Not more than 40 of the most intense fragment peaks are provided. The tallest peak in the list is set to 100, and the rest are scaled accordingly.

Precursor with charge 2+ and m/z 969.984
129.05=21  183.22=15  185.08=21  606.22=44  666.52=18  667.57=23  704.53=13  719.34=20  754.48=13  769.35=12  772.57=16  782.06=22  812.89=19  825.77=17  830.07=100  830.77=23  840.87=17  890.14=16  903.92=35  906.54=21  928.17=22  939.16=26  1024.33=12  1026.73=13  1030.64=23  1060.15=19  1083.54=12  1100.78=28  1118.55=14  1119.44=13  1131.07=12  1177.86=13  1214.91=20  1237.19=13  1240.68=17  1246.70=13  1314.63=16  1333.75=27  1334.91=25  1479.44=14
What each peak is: {"y5": 606.22, "y13": 1479.44, "b6": 704.53, "b9 +REE": 1118.55, "b11 +GA": 1246.70, "b12 +S": 1333.75, "b12^2": 667.57, "b14^2 +PL": 772.57, "b15^2 +D": 830.07, "b16^2 +F": 903.92, "b12+i": 1334.91}
Peptide candidates: {"KFLALMREEGASPLDFD": 0.99}
Monoisotopic mass: 1937.9557 Da; Intensity explained: 39%; Backbone bonds with an ion: 8 of 16; Protein match: Vesicle-fusing ATPase (Nsf, P46460); Location: 728-744; Taxon: Mus musculus; Order not fixed by the main ion series: K1-A4, L5-M6, R7-E9, G10-A11, P13-L14

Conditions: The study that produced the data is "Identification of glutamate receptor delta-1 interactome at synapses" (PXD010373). Derived from Mus musculus. Conditions of this sample: strain: Swiss; material: brain synaptic membrane fraction; time: postnatal day 15; extract: immunoprecipitation, on-bead tryptic digest. The digesting enzyme was trypsin. Setup: Orbitrap Fusion Lumos, HCD. Fragment m/z values are accurate only to about 0.5.